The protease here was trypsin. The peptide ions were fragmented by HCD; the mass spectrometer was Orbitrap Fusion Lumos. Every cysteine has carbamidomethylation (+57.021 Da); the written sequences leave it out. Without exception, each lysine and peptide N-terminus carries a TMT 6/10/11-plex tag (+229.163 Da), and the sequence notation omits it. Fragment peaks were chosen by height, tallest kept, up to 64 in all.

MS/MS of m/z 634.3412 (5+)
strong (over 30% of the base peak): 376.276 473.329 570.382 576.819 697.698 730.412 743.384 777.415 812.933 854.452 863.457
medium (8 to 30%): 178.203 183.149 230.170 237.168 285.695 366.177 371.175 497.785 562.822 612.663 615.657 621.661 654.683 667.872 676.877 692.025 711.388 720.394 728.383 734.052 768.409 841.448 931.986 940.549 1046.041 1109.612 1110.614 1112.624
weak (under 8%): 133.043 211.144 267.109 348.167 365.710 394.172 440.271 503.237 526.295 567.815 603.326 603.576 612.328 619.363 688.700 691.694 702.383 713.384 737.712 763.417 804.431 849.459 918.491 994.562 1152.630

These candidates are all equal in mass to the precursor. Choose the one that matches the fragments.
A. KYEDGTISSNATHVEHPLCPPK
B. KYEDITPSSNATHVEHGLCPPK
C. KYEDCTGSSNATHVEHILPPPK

Result: A, KYEDGTISSNATHVEHPLCPPK.

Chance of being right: 0.99
Labelled peaks: 473.329 y2, 570.382 y3, 376.276 y1, 697.698 b15+++, 863.457 b12++, 730.412 y4, 576.819 b6++, 743.384 b16+++, 812.933 b11++, 777.415 b10++, 854.452 b12-H2O++, 285.695 y3++, 497.785 b4++, 676.877 b8++, 621.661 b13+++, 230.170 intact tag, 940.549 y6, 654.683 b14+++, 711.388 b9-H2O++, 183.149 int. PL-CO, 720.394 b9++, 667.872 b8-H2O++, 1046.041 b15++, 237.168 y2++, 366.177 int. HVE, 768.409 b10-H2O++, 371.175 int. PLC, 931.986 b13++, 994.562 b4, 526.295 b5++, 211.144 int. PL, 133.043 imm(C(cam)), 567.815 b6-H2O++, 763.417 y11-H2O++, 503.237 int. HVEH, 348.167 int. HVE-H2O, 1152.630 b6, 713.384 y4-NH3, 365.710 y4++, 440.271 b3++, 267.109 int. EH